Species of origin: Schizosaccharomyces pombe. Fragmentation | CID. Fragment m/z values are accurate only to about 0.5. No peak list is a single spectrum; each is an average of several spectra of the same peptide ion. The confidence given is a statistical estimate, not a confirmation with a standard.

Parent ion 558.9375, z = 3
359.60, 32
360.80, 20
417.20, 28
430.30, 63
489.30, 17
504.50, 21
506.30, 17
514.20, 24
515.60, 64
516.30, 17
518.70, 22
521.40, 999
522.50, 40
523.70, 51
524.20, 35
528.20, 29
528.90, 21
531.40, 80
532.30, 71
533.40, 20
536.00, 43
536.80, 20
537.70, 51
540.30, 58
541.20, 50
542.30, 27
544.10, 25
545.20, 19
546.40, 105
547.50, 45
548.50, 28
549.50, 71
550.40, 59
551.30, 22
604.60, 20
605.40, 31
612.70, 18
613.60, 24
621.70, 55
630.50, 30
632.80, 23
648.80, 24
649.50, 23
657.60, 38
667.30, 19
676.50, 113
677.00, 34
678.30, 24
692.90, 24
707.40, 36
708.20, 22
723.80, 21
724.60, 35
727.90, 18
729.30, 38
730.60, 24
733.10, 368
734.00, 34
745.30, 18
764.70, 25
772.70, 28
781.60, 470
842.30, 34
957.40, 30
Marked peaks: 729.30 [y5], 842.30 [y6 +I], 957.40 [y7 +D], 676.50 [y11^2+], 733.10 [y12^2+ +L], 781.60 [y13^2+ +P], 521.40 [y13^3+], 605.40 [b6]
What it could be:
1. IPLSGHLDIC[+57.0215]C[+57.0215]FDK, 99%
Share of listed intensity explained: 52%